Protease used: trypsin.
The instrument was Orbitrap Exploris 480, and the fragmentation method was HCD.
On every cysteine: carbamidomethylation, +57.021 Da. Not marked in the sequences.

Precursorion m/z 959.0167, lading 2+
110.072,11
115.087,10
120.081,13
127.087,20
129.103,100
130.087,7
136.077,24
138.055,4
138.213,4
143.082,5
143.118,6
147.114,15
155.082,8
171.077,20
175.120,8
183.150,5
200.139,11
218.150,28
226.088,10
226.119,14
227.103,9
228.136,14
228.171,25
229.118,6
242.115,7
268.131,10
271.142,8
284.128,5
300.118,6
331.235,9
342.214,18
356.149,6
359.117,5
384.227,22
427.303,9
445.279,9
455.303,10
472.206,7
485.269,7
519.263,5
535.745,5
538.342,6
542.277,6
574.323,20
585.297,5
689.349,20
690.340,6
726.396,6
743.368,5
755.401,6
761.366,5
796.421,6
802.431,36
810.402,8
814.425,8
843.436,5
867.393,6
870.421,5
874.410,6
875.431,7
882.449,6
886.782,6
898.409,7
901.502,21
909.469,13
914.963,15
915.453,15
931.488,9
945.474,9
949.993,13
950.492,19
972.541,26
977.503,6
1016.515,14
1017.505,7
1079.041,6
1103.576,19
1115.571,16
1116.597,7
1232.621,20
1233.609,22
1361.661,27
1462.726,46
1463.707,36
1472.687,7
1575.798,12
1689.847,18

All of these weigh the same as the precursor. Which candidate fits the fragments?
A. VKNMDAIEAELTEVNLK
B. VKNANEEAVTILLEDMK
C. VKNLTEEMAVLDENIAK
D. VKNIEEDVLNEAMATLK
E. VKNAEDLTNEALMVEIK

It's C: VKNLTEEMAVLDENIAK.

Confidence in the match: 0.90
Assigned peaks:
129.103: y(1)-H2O
130.087: y(1)-NH3
147.114: y(1)
200.139: y(2)-H2O
218.150: y(2)
228.136: internal-NL
228.171: b(2)
229.118: internal-LD
331.235: y(3)
342.214: b(3)
427.303: a(4)
445.279: y(4)
455.303: b(4)
472.206: internal-LDEN
538.342: b(5)-H2O
574.323: y(5)
689.349: y(6)
796.421: b(7)-H2O
802.431: y(7)
814.425: b(7)
901.502: y(8)
909.469: y(16)++
945.474: b(8)
949.993: p-H2O++
950.492: p-NH3++
972.541: y(9)
1016.515: b(9)
1103.576: y(10)
1115.571: b(10)
1232.621: y(11)
1361.661: y(12)
1462.726: y(13)
1575.798: y(14)
1689.847: y(15)